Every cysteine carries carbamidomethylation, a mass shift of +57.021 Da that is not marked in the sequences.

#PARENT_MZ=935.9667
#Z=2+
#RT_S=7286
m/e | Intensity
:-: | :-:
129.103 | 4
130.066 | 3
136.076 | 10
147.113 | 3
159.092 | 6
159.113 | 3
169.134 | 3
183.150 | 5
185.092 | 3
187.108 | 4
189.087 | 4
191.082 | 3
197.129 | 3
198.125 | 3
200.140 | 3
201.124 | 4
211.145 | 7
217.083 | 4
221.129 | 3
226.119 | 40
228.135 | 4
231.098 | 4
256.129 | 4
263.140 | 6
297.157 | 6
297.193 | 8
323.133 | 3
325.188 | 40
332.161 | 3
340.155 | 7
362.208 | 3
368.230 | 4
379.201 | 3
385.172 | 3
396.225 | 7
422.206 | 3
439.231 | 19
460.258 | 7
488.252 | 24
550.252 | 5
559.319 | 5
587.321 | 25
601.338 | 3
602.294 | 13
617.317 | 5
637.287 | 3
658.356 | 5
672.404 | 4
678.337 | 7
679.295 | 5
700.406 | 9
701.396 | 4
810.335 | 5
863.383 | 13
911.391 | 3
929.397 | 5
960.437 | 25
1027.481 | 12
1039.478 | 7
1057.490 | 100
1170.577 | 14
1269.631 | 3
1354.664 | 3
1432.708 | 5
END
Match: [+43.0058]-APQVYVLPPPEEEMTK (85%)
Chemical formula: C84H131N19O27S | Error: +0.3 ppm | Intensity explained: 72% | Bond coverage: 9 of 15 | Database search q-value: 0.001 | Neutral mass: 1869.919 Da | Order not shown by the fragments: A1-V4, P10-E11, M14-T15
Matched peaks:
y9 1057.49
internal PQ 226.12
internal PQV 325.19
y8 960.44
internal PQVYV 587.32
internal PQVY 488.25
b4 439.23
y10 1170.58
b5 602.29
y7 863.38
imm. Y 136.08
internal PQVYVL 700.41
internal LP 211.15
y9-H2O 1039.48
internal VY 263.14
internal PPPEE 550.25
internal PPPEEE 679.30
y12 1432.71
internal LP-CO 183.15
internal QV 228.14
y1-H2O 129.10
internal QV-CO 200.14
y5 637.29
b3-NH3 323.13
y11 1269.63
b4-NH3 422.21
internal PQ-CO 198.13
internal VYV 362.21
y1 147.11
y3 379.20

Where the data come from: enzyme=trypsin. The fragmentation method was HCD, and the measurements were made on Q Exactive HF.